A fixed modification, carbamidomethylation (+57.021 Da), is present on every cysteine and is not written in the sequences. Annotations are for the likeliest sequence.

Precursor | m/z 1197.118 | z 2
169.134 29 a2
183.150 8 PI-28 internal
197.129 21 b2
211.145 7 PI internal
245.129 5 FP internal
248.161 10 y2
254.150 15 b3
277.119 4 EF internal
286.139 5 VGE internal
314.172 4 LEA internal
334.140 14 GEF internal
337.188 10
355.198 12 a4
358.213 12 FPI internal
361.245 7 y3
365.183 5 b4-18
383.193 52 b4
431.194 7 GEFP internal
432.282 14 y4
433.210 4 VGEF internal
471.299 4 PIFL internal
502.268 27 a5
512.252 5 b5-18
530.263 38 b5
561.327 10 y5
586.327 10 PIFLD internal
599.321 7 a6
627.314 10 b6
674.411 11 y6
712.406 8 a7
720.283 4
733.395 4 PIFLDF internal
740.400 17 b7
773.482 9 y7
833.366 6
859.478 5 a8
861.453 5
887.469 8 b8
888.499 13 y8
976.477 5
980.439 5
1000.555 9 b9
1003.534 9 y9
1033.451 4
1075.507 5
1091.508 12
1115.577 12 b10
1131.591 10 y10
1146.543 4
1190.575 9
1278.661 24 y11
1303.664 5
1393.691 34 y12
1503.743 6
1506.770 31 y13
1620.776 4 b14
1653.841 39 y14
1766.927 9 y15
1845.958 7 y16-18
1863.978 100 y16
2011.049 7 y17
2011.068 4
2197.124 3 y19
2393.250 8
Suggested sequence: PVGEFPIFLDFQDDVLEALTK, probability 99%
PTMs: none | Theoretical neutral mass: 2392.2202 Da | Bonds covered: 18 of 20 | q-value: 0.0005 | Protein: Polyribonucleotide nucleotidyltransferase (pnp, A0ABY3YWZ8) | Organism: Streptomyces rimosus | Order taken from the database: P1-V2, T20-K21

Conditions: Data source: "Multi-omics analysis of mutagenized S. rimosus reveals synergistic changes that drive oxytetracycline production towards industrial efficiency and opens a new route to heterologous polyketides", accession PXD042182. Sample source (organism): Streptomyces rimosus subsp. rimosus. Conditions of this sample: material: cells. Peptides were generated by digestion with trypsin. Instrument | Q Exactive HF. Multiply charged fragments may be listed at their singly charged m/z, since the data were charge-deconvoluted.